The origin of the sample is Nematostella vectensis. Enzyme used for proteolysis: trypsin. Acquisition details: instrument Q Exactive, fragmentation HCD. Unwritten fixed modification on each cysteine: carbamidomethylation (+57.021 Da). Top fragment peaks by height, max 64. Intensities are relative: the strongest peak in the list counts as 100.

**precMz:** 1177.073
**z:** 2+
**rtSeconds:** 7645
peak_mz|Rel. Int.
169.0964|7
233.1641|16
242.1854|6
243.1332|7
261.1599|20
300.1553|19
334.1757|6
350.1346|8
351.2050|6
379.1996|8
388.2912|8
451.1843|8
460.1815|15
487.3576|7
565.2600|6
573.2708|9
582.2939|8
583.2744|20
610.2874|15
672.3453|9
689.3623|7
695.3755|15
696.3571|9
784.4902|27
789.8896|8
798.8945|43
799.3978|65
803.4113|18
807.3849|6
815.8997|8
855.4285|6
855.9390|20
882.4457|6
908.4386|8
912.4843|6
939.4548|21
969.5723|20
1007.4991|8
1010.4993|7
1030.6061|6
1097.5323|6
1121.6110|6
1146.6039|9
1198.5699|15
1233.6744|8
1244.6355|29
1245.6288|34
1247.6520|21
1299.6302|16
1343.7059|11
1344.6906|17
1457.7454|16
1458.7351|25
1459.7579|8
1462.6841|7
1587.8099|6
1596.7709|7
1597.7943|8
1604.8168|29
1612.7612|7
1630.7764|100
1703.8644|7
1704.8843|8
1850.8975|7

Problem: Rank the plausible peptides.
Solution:
1) LFLEGYPAYTTSAGWLGYTDK | 0.99

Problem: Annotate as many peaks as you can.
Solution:
1630.78 y15
939.45 y8
261.16 b2
583.27 y5
300.16 LEG internal
233.16 a2
1299.63 y12
1198.57 y11
696.36 y6
350.13 EGY internal
815.90 y15²⁺
1462.68 y13
1010.50 y9
1612.76 y15-H2O
882.45 y7
1097.53 y10
807.38 y15-NH3²⁺
334.18 LGY internal
565.26 y5-H2O

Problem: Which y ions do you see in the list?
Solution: y5, y6, y7, y8, y9, y10, y11, y12, y13 and y15.